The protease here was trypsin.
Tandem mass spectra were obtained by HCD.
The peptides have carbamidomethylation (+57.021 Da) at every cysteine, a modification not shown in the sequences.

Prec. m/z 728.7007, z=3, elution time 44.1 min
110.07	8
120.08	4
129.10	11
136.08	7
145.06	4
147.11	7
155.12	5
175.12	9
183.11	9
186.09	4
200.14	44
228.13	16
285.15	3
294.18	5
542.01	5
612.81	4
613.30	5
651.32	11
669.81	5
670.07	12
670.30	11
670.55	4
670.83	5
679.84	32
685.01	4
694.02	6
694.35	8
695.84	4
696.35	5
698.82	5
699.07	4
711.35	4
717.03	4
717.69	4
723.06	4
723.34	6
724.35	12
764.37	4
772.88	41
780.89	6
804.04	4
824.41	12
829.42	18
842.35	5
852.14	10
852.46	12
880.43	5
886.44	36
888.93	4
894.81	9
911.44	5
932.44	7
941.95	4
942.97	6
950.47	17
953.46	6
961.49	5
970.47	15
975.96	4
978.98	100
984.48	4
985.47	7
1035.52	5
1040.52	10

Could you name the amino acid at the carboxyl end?
R, that is, arginine.

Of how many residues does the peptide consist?
Residue count: 19.

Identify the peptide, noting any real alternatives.
NLGQNLWGPHRYGCLSGVR
Estimated confidence: 0.99

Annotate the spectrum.
y(1) (175.12) | y(8) (911.44) | y(11)^2 (651.32) | y(12)^2 (679.84) | y(13)^2 (772.88) | y(14)^2 (829.42) | y(15)^2 (886.44) | y(16)^2 (950.47) | y(17)^2 (978.98) | y(18)^2 (1035.52) | b(2) (228.13) | b(3) (285.15) | y(13)-NH3^2 (764.37) | y(16)-NH3^2 (941.95) | y(17)-NH3^2 (970.47) | a(2) (200.14) | internal SG (145.06) | internal GQ (186.09) | imm. H (110.07) | imm. Y (136.08)